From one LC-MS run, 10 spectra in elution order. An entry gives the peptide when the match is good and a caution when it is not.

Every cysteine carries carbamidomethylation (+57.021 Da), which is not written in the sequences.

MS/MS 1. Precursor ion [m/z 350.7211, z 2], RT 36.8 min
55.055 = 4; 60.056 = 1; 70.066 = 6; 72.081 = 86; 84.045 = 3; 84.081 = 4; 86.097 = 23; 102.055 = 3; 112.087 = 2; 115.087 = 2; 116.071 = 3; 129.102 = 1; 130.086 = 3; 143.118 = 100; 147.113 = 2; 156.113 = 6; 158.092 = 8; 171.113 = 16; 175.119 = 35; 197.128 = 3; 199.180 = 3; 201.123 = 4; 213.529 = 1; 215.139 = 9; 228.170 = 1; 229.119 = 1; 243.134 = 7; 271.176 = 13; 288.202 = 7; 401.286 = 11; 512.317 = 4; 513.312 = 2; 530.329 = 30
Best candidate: no reliable match

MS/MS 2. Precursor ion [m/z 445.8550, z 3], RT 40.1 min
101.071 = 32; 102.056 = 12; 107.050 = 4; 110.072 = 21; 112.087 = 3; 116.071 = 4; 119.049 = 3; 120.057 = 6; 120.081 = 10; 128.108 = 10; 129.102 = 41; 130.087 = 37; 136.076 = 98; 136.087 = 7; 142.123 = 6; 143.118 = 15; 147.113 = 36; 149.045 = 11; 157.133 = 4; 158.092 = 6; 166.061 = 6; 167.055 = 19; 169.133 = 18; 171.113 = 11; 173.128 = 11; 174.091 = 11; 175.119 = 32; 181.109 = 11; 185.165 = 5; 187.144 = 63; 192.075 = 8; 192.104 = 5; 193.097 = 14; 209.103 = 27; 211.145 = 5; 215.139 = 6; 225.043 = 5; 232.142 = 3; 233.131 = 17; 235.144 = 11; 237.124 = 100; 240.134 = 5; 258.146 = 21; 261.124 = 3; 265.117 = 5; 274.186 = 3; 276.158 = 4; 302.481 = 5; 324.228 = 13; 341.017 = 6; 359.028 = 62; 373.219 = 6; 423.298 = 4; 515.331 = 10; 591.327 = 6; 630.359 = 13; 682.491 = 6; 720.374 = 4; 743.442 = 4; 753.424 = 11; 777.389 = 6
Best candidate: none found

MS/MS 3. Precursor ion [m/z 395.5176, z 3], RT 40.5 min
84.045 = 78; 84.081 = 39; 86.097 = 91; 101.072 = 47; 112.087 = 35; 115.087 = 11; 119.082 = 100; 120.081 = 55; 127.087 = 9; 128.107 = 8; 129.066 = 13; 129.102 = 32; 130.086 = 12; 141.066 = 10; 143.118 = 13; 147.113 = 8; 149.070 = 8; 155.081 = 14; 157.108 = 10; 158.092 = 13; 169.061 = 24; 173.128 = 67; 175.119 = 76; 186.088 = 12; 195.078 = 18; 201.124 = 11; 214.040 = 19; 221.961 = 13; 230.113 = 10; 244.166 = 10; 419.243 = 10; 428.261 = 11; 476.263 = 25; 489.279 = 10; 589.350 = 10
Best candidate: no reliable match

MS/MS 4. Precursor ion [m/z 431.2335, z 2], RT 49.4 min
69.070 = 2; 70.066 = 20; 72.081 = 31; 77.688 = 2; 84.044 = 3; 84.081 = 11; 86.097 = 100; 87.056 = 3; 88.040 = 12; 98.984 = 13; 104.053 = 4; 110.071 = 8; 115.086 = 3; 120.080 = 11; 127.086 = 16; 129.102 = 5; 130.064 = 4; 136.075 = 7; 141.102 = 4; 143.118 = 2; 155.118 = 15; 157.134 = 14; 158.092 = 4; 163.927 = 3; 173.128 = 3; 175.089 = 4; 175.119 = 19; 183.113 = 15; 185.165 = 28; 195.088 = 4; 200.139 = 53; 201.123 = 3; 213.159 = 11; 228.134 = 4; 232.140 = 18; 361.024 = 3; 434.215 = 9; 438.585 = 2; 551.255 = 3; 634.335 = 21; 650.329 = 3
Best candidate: unknown

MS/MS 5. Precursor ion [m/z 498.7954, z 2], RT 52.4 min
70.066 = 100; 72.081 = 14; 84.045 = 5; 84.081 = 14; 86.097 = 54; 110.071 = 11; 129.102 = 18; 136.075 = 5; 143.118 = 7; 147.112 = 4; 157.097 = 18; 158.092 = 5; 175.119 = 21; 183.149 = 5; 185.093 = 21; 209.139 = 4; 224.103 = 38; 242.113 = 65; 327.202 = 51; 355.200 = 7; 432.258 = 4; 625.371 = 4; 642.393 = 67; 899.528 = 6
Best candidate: none found

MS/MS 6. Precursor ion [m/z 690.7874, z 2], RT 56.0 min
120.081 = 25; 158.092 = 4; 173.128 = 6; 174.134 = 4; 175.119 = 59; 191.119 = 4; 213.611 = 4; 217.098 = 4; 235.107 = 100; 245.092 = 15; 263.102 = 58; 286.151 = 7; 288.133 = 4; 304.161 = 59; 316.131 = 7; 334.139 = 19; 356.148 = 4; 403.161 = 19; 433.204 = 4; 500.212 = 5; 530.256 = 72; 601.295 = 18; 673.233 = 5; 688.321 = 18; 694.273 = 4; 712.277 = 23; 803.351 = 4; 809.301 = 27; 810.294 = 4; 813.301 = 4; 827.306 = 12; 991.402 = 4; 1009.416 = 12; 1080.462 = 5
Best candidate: no reliable match

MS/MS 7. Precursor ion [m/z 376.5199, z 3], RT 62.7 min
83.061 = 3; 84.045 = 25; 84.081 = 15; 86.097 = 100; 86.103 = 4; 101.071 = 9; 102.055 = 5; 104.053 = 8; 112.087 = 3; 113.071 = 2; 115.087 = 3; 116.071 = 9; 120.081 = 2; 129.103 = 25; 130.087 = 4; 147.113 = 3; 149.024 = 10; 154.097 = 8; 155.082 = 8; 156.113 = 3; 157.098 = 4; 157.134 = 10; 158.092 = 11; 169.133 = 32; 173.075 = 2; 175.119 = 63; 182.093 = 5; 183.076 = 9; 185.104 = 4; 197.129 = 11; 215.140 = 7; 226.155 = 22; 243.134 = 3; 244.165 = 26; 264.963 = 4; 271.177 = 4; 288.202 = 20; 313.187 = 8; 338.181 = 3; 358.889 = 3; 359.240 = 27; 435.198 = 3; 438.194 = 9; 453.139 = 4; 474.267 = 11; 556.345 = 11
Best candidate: no reliable match

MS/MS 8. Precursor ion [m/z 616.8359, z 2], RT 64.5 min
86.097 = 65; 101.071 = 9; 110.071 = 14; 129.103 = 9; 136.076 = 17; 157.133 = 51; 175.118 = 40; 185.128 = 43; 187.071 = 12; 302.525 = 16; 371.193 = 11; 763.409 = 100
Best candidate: ALEGVPTTAFAR, 0.85
Chemical formula: C55H89N15O17
Backbone bonds with an ion: 4 of 11
Stretches of unproven order: A1-L2, E3-G4, P6-A11
Interpreted peaks:
mz,ion
86.097,imm(L/I)
157.133,a2
175.118,y1
185.128,b2
187.071,int EG
371.193,b4
763.409,y7

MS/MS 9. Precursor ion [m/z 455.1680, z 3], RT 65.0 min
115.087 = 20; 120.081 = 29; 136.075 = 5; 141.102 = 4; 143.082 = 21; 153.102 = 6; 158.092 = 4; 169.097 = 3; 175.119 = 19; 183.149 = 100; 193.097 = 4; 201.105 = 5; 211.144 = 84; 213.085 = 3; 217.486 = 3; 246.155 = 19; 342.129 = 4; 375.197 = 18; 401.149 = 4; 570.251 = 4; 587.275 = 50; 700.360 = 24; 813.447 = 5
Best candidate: not identified

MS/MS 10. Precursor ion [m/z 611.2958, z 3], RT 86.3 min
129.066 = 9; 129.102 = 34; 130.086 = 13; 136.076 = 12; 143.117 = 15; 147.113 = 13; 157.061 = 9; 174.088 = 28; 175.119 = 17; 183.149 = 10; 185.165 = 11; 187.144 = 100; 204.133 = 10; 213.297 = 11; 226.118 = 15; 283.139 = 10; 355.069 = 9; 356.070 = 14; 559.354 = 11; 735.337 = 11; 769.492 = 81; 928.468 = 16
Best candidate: unidentified

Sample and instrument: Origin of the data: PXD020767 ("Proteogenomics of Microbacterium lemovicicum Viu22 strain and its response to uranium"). The biological material was derived from Microbacterium sp. LEw-1055. Shotgun proteomics of the bacterium Microbacterium lemovicicum Viu22 exposed to 10 µM uranyl nitrate versus an untreated control, sampled at 30 min, 4 h and 24 h. Proteins were identified against a database derived from the strain's complete genome. Recorded for this sample: strain: Viu22. Enzyme: trypsin. The spectra were recorded on Q Exactive HF.